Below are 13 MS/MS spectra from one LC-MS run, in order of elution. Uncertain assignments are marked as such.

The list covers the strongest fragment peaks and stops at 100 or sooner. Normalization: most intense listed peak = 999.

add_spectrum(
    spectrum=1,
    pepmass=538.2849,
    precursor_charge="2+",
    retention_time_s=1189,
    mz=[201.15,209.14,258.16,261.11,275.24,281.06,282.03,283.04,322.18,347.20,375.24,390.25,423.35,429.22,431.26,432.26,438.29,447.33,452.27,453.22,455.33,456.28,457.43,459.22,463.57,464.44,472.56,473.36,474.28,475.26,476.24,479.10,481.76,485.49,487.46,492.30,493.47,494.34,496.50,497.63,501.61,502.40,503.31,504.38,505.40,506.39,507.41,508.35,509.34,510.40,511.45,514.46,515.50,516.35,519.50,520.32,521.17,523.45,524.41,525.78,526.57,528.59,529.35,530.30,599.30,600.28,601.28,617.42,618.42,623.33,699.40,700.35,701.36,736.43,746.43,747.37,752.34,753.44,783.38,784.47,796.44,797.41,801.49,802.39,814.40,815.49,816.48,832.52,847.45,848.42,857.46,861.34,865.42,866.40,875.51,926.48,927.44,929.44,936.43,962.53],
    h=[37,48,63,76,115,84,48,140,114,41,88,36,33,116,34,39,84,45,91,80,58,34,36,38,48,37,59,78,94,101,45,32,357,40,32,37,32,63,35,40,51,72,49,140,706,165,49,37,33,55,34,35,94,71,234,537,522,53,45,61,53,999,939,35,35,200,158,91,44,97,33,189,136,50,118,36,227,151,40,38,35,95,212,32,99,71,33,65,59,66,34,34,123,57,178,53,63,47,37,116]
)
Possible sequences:
- ISEELNDKK - 0.99
PTMs: none | Chemical formula: C45H78N12O18 | Calculated monoisotopic mass: 1074.5557 Da | Share of listed intensity explained: 16% | Bonds covered: 8 of 8 | Species: Clostridioides difficile | Precursor neutral mass: 1074.555 Da
Identified fragments: 275.24 -> y2, 390.25 -> y3, 504.38 -> y4, 617.42 -> y5, 746.43 -> y6, 875.51 -> y7, 438.29 -> y7(2+), 962.53 -> y8, 481.76 -> y8(2+), 201.15 -> b2, 459.22 -> b4, 801.49 -> b7, 929.44 -> b8, 857.46 -> y7-H2O, 783.38 -> b7-H2O, 618.42 -> y5 M+1, 747.37 -> y6 M+1, 802.39 -> b7 M+1

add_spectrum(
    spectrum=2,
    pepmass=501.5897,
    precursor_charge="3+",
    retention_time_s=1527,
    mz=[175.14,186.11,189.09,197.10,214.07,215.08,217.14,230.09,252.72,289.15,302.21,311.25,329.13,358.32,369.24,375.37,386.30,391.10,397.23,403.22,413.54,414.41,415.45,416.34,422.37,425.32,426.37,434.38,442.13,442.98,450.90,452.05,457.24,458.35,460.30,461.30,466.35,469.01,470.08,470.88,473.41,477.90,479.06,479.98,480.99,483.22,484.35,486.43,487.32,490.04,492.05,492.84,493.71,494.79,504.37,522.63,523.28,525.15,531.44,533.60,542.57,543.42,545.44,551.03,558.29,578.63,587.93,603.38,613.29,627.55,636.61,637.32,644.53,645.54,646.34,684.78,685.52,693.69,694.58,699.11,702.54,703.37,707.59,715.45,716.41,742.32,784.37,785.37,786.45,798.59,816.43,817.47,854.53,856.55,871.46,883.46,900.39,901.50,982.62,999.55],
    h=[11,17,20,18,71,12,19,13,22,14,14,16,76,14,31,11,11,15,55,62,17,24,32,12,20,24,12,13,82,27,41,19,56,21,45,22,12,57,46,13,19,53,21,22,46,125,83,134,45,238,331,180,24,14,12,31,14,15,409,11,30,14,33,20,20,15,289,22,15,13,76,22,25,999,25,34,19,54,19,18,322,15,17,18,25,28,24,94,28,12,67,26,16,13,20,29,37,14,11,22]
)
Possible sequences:
- VNDITKDNVTNNR - 0.99
PTMs: none | Chemical formula: C60H103N21O24 | Calculated monoisotopic mass: 1501.7485 Da | Share of listed intensity explained: 45% | Bonds covered: 7 of 12 | Species: Clostridioides difficile | Precursor neutral mass: 1501.747 Da
Identified fragments: 403.22 -> y3, 603.38 -> y5, 531.44 -> y9(2+), 587.93 -> y10(2+), 645.54 -> y11(2+), 702.54 -> y12(2+), 214.07 -> b2, 329.13 -> b3, 442.13 -> b4, 900.39 -> b8, 450.90 -> b8(2+), 999.55 -> b9, 442.98 -> b4 M+1, 901.50 -> b8 M+1

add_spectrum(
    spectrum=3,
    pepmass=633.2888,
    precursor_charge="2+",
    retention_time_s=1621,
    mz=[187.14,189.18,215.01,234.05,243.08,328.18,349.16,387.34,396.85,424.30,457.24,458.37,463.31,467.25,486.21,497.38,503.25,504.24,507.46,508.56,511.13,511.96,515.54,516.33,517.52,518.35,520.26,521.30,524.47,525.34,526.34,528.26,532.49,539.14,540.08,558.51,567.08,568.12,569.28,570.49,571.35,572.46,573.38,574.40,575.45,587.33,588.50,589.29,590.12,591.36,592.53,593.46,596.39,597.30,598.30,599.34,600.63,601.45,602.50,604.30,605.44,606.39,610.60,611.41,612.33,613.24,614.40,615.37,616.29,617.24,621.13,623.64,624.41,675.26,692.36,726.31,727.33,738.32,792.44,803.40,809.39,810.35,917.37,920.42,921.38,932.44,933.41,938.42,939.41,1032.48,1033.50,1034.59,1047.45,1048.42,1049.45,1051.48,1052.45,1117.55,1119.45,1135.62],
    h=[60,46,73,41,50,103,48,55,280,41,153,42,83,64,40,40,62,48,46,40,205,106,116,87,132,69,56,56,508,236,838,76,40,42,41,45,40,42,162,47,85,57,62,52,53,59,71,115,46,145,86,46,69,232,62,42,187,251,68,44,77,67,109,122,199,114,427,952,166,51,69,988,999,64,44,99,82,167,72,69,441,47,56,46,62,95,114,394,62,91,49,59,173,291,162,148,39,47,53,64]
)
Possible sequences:
- DVLEAM[Oxidation]QNDSK - 0.99
PTMs: oxidation on M6 | Chemical formula: C50H84N14O22S | Calculated monoisotopic mass: 1264.5605 Da | Share of listed intensity explained: 31% | Bonds covered: 9 of 10 | Species: Clostridioides difficile | Precursor neutral mass: 1264.563 Da
Identified fragments: 349.16 -> y3, 463.31 -> y4, 591.36 -> y5, 738.32 -> y6, 809.39 -> y7, 938.42 -> y8, 1051.48 -> y9, 526.34 -> y9(2+), 328.18 -> b3, 457.24 -> b4, 528.26 -> b5, 675.26 -> b6, 803.40 -> b7, 917.37 -> b8, 1032.48 -> b9, 1119.45 -> b10, 920.42 -> y8-H2O, 921.38 -> y8-NH3, 187.14 -> a2, 624.41 -> prec-H2O(2+), 458.37 -> b4 M+1, 810.35 -> y7 M+1, 939.41 -> y8 M+1, 1052.45 -> y9 M+1

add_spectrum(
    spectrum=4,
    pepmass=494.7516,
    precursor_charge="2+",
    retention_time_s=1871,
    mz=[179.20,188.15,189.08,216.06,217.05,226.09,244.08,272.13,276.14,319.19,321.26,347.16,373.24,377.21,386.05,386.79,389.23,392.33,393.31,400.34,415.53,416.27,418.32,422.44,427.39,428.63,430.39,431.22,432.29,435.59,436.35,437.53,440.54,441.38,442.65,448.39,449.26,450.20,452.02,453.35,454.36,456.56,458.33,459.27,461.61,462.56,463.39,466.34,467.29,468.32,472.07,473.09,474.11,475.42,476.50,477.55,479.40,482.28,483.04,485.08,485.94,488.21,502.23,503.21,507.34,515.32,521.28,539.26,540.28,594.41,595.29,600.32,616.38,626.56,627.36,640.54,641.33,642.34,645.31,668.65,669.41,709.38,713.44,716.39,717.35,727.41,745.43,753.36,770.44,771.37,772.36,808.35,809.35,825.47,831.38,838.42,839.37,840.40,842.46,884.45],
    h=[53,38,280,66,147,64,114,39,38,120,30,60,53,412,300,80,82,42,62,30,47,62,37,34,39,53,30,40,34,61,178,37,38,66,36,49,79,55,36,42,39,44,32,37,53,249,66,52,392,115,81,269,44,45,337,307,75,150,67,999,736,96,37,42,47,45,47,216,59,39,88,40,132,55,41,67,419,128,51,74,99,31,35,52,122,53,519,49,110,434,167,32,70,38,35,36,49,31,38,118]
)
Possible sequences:
- NEENILEK - 0.98
PTMs: none | Chemical formula: C41H69N11O17 | Calculated monoisotopic mass: 987.4873 Da | Share of listed intensity explained: 11% | Bonds covered: 5 of 7 | Species: Clostridioides difficile | Precursor neutral mass: 987.489 Da
Identified fragments: 276.14 -> y2, 389.23 -> y3, 616.38 -> y5, 745.43 -> y6, 244.08 -> b2, 600.32 -> b5, 713.44 -> b6, 842.46 -> b7, 727.41 -> y6-H2O, 226.09 -> b2-H2O, 825.47 -> b7-NH3, 216.06 -> a2

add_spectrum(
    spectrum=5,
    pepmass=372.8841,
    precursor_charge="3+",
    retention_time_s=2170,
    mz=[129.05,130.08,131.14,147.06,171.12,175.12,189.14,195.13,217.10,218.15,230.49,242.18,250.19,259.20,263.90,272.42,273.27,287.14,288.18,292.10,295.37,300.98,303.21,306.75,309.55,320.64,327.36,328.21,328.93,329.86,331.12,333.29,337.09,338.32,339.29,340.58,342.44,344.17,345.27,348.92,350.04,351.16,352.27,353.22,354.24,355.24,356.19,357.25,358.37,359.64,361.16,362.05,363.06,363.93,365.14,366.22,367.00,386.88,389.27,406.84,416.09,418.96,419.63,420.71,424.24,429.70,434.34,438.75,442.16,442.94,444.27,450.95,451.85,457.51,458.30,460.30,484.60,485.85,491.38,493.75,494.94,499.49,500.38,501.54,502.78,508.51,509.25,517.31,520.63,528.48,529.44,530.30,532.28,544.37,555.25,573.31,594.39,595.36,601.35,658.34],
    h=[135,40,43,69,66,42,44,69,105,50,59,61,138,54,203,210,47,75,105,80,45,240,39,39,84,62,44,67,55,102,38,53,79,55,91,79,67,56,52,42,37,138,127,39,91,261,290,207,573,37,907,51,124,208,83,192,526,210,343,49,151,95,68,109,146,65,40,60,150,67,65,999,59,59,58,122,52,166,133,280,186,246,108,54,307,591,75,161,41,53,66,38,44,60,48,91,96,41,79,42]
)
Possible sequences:
- TDKVEQLRK - 0.99
PTMs: none | Chemical formula: C47H85N15O16 | Calculated monoisotopic mass: 1115.6299 Da | Share of listed intensity explained: 25% | Bonds covered: 8 of 8 | Species: Clostridioides difficile | Precursor neutral mass: 1115.630 Da
Identified fragments: 147.06 -> y1, 303.21 -> y2, 544.37 -> y4, 386.88 -> y6(2+), 450.95 -> y7(2+), 508.51 -> y8(2+), 217.10 -> b2, 444.27 -> b4, 573.31 -> b5, 351.16 -> b6(2+), 485.85 -> b8(2+), 129.05 -> y1-H2O, 367.00 -> prec-H2O(3+)

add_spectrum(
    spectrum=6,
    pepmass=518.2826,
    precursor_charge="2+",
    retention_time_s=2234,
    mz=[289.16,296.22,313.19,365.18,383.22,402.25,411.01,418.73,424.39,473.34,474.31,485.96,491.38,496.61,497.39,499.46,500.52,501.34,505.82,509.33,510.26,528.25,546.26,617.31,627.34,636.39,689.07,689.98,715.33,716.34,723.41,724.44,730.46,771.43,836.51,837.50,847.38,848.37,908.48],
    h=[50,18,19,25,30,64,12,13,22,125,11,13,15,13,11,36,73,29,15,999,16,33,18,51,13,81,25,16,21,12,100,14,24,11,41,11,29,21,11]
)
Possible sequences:
- QALSYALNR - 0.99
PTMs: none | Chemical formula: C45H74N14O14 | Calculated monoisotopic mass: 1034.5509 Da | Share of listed intensity explained: 75% | Bonds covered: 6 of 8 | Species: Clostridioides difficile | Precursor neutral mass: 1034.551 Da
Identified fragments: 289.16 -> y2, 402.25 -> y3, 473.34 -> y4, 636.39 -> y5, 723.41 -> y6, 836.51 -> y7, 383.22 -> b4-NH3, 617.31 -> b6-NH3, 730.46 -> b7-NH3, 509.33 -> prec-H2O(2+), 474.31 -> y4 M+1, 724.44 -> y6 M+1, 837.50 -> y7 M+1

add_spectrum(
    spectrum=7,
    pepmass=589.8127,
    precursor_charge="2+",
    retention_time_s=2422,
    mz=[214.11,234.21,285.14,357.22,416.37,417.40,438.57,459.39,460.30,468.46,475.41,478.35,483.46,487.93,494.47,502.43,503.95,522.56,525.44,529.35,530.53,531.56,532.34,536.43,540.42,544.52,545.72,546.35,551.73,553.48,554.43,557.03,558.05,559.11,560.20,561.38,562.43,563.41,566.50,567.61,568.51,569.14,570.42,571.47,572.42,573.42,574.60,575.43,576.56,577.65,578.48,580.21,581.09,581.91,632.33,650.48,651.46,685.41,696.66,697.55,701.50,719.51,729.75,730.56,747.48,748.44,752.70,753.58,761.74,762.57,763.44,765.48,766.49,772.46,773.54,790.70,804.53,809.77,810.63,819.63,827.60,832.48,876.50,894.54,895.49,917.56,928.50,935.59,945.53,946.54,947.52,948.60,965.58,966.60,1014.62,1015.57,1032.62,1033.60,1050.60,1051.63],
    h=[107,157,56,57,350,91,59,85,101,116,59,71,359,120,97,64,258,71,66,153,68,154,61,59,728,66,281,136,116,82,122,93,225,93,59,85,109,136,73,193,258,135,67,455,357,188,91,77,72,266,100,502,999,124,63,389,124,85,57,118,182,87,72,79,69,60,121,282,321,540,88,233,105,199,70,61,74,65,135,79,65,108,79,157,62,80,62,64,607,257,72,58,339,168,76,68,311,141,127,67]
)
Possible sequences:
- VNAEDRFLSK - 0.99
PTMs: none | Chemical formula: C51H83N15O17 | Calculated monoisotopic mass: 1177.6091 Da | Share of listed intensity explained: 39% | Bonds covered: 9 of 9 | Species: Clostridioides difficile | Precursor neutral mass: 1177.611 Da
Identified fragments: 234.21 -> y2, 494.47 -> y4, 650.48 -> y5, 765.48 -> y6, 894.54 -> y7, 965.58 -> y8, 483.46 -> y8(2+), 540.42 -> y9(2+), 214.11 -> b2, 285.14 -> b3, 529.35 -> b5, 685.41 -> b6, 832.48 -> b7, 945.53 -> b8, 1032.62 -> b9, 747.48 -> y6-H2O, 876.50 -> y7-H2O, 928.50 -> b8-NH3, 1014.62 -> b9-H2O, 917.56 -> a8, 581.09 -> prec-H2O(2+), 530.53 -> b5 M+1, 651.46 -> y5 M+1, 766.49 -> y6 M+1, 895.49 -> y7 M+1, 946.54 -> b8 M+1, 966.60 -> y8 M+1, 1033.60 -> b9 M+1

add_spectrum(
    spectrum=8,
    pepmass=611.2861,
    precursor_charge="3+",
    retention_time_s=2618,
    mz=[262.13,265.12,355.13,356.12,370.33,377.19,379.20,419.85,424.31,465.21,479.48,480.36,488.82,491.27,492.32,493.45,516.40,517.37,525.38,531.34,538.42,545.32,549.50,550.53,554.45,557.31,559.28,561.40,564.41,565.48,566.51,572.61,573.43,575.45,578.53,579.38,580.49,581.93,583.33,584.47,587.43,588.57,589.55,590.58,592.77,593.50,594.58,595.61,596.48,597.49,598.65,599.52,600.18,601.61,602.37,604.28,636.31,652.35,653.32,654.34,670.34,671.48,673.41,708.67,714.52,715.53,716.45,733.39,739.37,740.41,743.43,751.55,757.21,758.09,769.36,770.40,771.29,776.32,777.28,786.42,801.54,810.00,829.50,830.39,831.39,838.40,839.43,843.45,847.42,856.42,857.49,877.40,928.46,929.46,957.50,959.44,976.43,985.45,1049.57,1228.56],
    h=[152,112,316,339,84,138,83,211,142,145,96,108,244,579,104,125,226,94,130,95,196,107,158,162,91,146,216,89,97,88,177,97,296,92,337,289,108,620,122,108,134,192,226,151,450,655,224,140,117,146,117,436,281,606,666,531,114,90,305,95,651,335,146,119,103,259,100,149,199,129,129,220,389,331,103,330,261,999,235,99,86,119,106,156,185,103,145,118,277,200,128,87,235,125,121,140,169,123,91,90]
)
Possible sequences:
- VNNDNISVENELNDSR - 0.99
PTMs: none | Chemical formula: C72H118N24O32 | Calculated monoisotopic mass: 1830.8344 Da | Share of listed intensity explained: 29% | Bonds covered: 11 of 15 | Species: Clostridioides difficile | Precursor neutral mass: 1830.836 Da
Identified fragments: 262.13 -> y2, 377.19 -> y3, 491.27 -> y4, 604.28 -> y5, 733.39 -> y6, 847.42 -> y7, 976.43 -> y8, 488.82 -> y8(2+), 538.42 -> y9(2+), 581.93 -> y10(2+), 810.00 -> y14(2+), 557.31 -> b5, 670.34 -> b6, 856.42 -> b8, 985.45 -> b9, 493.45 -> b9(2+), 550.53 -> b10(2+), 1228.56 -> b11, 830.39 -> y7-NH3, 652.35 -> b6-H2O, 653.32 -> b6-NH3, 739.37 -> b7-H2O, 838.40 -> b8-H2O, 829.50 -> b15(2+) or y7-H2O, 492.32 -> y4 M+1, 654.34 -> b6-NH3 M+1, 857.49 -> b8 M+1

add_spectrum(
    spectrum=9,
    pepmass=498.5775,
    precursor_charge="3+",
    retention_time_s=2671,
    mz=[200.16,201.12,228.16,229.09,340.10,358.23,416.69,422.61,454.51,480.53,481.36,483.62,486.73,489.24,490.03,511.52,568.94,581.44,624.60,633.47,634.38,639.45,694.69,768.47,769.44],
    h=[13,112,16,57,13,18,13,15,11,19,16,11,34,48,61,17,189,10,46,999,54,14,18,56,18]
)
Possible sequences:
- NIEYAGENIEVSR - 0.70
Precursor neutral mass: 1492.711 Da
Identified fragments: 490.03 -> y4, 568.94 -> y10(2+), 633.47 -> y11(2+)

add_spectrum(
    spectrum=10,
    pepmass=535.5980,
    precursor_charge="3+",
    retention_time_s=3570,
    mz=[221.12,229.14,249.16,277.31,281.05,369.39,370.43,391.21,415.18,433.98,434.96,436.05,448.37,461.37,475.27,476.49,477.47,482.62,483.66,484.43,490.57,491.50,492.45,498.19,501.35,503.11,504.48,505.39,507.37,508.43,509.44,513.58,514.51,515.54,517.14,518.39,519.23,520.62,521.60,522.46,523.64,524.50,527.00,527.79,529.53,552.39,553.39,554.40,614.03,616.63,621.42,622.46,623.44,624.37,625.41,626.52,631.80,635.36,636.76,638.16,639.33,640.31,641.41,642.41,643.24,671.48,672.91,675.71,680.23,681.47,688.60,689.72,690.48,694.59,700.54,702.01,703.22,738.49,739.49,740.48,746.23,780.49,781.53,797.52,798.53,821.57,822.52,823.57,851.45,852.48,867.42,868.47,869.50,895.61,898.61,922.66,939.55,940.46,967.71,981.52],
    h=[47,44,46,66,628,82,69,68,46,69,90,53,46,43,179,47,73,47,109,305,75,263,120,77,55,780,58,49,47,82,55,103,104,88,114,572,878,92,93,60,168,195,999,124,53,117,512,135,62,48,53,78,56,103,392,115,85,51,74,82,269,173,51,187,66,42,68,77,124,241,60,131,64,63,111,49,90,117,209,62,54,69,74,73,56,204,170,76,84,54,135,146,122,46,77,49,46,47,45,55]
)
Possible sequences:
- [Gln->pyro-Glu]-QGVTEQLKAVDMM[Oxidation]R - 0.55
- [Gln->pyro-Glu]-QGVTEQLKAVDM[Oxidation]MR - 0.30
Precursor neutral mass: 1603.772 Da
Identified fragments, assuming the first: 498.19 -> b5, 739.49 -> b7, 867.42 -> b8, 519.23 -> b10(2+), 642.41 -> b12(2+), 738.49 -> y6 or y13-H2O(2+), 740.48 -> b7 M+1

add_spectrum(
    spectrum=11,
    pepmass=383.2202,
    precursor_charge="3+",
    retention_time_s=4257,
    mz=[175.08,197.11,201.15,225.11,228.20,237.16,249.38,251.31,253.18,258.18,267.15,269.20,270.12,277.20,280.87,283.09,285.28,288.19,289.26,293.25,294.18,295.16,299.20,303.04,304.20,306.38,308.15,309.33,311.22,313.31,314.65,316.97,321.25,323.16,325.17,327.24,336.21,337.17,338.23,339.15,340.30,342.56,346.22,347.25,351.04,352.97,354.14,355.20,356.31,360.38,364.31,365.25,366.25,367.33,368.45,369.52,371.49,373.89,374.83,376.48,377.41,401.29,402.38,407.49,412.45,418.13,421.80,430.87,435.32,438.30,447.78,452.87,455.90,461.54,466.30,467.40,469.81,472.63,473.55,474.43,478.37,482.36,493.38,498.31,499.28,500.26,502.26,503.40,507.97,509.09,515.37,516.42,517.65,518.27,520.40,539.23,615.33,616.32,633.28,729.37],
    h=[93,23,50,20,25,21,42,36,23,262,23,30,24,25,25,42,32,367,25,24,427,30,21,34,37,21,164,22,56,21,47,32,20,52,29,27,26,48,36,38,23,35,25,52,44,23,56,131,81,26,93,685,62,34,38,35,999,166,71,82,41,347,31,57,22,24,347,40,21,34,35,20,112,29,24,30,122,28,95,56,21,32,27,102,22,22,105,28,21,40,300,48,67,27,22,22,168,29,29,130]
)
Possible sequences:
- EKFDINLIR - 0.90
PTMs: none | Chemical formula: C52H86N14O15 | Calculated monoisotopic mass: 1146.6397 Da | Share of listed intensity explained: 41% | Bonds covered: 4 of 8 | Species: Clostridioides difficile | Precursor neutral mass: 1146.639 Da
Identified fragments: 175.08 -> y1, 288.19 -> y2, 401.29 -> y3, 515.37 -> y4, 633.28 -> b5, 498.31 -> y4-NH3, 502.26 -> b4-H2O, 615.33 -> b5-H2O, 308.15 -> b5-H2O(2+), 729.37 -> b6-H2O, 365.25 -> b6-H2O(2+), 421.80 -> b7-H2O(2+), 258.18 -> b2 or y4(2+), 402.38 -> y3 M+1, 499.28 -> y4-NH3 M+1, 503.40 -> b4-H2O M+1, 516.42 -> y4 M+1

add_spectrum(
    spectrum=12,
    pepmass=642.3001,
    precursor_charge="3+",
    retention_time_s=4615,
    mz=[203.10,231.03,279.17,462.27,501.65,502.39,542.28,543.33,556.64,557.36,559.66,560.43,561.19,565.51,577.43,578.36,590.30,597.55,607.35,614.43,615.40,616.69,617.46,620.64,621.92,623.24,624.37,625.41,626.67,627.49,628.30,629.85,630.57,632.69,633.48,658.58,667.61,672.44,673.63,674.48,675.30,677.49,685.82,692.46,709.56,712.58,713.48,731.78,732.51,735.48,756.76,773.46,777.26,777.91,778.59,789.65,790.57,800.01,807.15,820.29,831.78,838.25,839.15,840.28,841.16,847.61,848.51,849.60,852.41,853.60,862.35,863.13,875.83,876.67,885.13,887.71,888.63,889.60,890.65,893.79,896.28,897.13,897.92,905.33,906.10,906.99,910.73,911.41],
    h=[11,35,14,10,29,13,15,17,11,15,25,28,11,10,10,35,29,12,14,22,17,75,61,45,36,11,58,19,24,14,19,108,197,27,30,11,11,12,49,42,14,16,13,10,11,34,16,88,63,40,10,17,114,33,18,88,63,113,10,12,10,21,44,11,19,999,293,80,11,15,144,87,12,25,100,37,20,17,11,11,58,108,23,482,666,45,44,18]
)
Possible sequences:
- TEDNPQGLGC[Propionamide]YLVMTGR - 0.85
PTMs: propionamide on C10 | Chemical formula: C80H129N23O28S2 | Calculated monoisotopic mass: 1923.8819 Da | Share of listed intensity explained: 21% | Bonds covered: 3 of 16 | Precursor neutral mass: 1923.878 Da
Identified fragments: 231.03 -> b2, 731.78 -> b13(2+), 847.61 -> b15(2+)

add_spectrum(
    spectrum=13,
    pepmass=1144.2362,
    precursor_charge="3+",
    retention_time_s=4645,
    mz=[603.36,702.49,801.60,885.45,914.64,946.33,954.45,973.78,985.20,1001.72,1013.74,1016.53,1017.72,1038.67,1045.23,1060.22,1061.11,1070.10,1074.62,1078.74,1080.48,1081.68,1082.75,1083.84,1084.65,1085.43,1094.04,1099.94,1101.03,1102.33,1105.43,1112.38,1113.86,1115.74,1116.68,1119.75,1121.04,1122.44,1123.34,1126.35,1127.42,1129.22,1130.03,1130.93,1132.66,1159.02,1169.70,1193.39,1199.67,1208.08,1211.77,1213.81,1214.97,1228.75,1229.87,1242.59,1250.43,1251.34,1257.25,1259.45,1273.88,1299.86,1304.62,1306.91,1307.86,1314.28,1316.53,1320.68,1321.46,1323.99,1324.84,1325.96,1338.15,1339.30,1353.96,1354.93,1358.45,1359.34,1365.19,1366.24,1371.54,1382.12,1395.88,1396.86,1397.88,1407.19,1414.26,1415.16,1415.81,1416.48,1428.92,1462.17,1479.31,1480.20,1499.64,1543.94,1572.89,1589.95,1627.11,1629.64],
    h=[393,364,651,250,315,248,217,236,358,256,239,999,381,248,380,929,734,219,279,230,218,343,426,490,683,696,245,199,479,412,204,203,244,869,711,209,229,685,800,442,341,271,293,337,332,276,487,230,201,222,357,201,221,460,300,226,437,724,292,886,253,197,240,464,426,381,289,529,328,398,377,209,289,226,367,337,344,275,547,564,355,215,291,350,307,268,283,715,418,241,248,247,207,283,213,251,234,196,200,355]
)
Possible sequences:
- LPEGIEM[Oxidation]VMPGDNVTM[Oxidation]EVDLINSIVVEEGLR - 0.80
- LPEGIEMVM[Oxidation]PGDNVTM[Oxidation]EVDLINSIVVEEGLR - 0.05
Species: Clostridioides difficile | Precursor neutral mass: 3429.687 Da
Identified fragments, assuming the first: 603.36 -> y5, 702.49 -> y6, 801.60 -> y7, 914.64 -> y8, 1001.72 -> y9, 1115.74 -> y10, 1228.75 -> y11, 1208.08 -> y22(2+), 1273.88 -> y23(2+), 1396.86 -> y25(2+), 885.45 -> b8, 1102.33 -> b20(2+), 1259.45 -> b23(2+), 1365.19 -> b25(2+), 1415.16 -> b26(2+), 1479.31 -> b27(2+), 1543.94 -> b28(2+), 1016.53 -> b9 or y18(2+), 1116.68 -> y10 M+1, 1229.87 -> y11 M+1

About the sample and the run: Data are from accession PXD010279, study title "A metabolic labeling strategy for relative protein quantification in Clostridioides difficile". The sample was sourced from Clostridioides difficile 630. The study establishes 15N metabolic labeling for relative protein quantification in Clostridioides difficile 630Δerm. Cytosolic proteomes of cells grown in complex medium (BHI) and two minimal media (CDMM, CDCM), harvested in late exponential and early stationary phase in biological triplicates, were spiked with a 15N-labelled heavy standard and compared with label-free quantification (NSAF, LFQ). The sample: strain: 630Δerm; material: cells; extract: cytosolic protein fraction; medium: brain heart infusion (BHI) complex medium; time: late exponential phase; internal standard: 15N-labelled cells grown on 15N-CDCM. Enzyme used for proteolysis: trypsin. Mass spectrometer LTQ Orbitrap Velos, fragmentation CID. Fragment masses are of low resolution, good to about 0.5 m/z.